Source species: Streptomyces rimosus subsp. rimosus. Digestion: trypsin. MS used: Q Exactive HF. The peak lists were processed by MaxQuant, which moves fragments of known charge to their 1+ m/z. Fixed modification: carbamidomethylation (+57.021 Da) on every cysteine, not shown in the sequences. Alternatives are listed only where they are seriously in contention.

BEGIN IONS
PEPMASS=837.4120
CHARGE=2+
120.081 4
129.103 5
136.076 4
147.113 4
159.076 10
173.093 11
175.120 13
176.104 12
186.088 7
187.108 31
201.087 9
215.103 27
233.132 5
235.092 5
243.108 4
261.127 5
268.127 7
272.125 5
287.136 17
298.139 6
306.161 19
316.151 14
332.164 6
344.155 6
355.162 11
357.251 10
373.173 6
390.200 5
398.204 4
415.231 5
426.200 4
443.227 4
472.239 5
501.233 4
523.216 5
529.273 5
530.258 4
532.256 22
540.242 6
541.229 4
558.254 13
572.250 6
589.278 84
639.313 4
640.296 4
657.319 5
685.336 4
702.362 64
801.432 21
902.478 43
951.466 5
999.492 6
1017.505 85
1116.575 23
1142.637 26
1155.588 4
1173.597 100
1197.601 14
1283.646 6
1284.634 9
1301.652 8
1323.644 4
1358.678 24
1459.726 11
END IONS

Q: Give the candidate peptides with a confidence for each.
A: DVTGQGVDTVLGPEMR
Match probability: 0.99

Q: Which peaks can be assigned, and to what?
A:
- 1173.60: y11
- 1017.51: y9
- 589.28: y5
- 702.36: y6
- 902.48: y8
- 187.11: a2
- 215.10: b2
- 1358.68: y13
- 1116.58: y10
- 532.26: y4
- 801.43: y7
- 306.16: y2
- 287.14: int. TGQ
- 316.15: b3
- 558.25: b6
- 175.12: y1
- 355.16: b4-18
- 1459.73: y14
- 159.08: int. TG
- 1284.63: y12-17
- 1301.65: y12
- 186.09: int. GQ
- 999.49: y9-18
- 1283.65: y12-18
- 298.14: b3-18
- 373.17: b4
- 572.25: y5-17
- 344.16: int. TGQG
- 540.24: b6-18
- 657.32: b7
- 272.13: int. GVD
- 541.23: b6-17
- 1155.59: y11-18
- 501.23: b5
- 685.34: y6-17
- 243.11: int. GQG
- 639.31: b7-18
- 443.23: y8-17^2+
- 640.30: b7-17
- 530.26: a6